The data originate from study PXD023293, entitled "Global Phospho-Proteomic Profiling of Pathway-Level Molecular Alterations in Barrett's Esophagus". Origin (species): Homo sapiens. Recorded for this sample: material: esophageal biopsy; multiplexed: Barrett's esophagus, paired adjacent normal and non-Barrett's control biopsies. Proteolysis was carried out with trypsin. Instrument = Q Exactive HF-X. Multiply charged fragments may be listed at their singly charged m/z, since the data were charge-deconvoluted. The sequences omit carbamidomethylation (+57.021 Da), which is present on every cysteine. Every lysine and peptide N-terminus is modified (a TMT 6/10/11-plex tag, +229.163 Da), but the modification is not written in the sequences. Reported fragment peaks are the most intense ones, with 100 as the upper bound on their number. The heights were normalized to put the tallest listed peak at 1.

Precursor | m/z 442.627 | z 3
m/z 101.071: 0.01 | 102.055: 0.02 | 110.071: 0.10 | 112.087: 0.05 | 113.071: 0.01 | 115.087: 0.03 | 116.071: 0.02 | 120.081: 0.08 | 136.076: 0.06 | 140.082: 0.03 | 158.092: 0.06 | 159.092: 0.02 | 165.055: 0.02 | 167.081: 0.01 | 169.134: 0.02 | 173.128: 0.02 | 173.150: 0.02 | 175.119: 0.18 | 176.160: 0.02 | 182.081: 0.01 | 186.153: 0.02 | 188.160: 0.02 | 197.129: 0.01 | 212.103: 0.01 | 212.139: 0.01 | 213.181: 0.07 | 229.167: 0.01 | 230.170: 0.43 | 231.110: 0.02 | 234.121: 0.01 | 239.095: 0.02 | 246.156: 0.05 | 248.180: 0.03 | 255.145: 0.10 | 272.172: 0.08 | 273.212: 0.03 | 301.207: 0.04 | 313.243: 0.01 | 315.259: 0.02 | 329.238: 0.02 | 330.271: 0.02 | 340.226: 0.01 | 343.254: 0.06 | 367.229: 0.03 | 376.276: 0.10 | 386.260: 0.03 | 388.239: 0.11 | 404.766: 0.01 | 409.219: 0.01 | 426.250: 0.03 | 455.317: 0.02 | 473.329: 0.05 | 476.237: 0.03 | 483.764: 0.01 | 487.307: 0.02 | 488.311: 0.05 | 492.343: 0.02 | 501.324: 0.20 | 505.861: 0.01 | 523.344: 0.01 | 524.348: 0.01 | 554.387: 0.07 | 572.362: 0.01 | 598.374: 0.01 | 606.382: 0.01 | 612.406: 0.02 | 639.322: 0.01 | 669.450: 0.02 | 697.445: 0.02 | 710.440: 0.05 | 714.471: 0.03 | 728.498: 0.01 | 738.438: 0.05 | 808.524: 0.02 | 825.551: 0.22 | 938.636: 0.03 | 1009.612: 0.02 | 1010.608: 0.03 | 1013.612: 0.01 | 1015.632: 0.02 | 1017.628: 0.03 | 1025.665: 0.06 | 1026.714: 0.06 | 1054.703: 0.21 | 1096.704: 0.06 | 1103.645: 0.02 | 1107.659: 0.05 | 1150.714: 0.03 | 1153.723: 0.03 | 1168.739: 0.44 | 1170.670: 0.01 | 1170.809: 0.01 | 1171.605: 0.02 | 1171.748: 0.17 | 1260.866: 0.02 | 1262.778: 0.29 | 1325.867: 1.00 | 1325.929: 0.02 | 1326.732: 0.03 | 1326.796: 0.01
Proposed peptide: ASLPVKPR [99%]
PTMs: only the fixed ones; Formula: C55[13C]8H110N14[15N]2O14; Calculated monoisotopic mass: 1324.8597 Da; Share of listed intensity explained: 53%; Bonds covered: 7 of 7; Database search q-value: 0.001; Taxon: Homo sapiens
Fragment assignments: {"112.087": "imm(R-NH3)", "158.092": "y1-NH3", "175.119": "y1", "230.170": "tag ion", "255.145": "y2-NH3", "272.172": "y2", "273.212": "a1", "301.207": "b1", "388.239": "b2", "404.766": "y5-NH3++", "473.329": "a3", "501.324": "b3", "554.387": "int. PVK", "598.374": "b4", "612.406": "y3-NH3", "669.450": "a5", "697.445": "b5", "728.498": "y4", "808.524": "y5-NH3", "825.551": "y5", "938.636": "y6", "1025.665": "y7", "1026.714": "a6", "1054.703": "b6", "1325.867": "precursor"}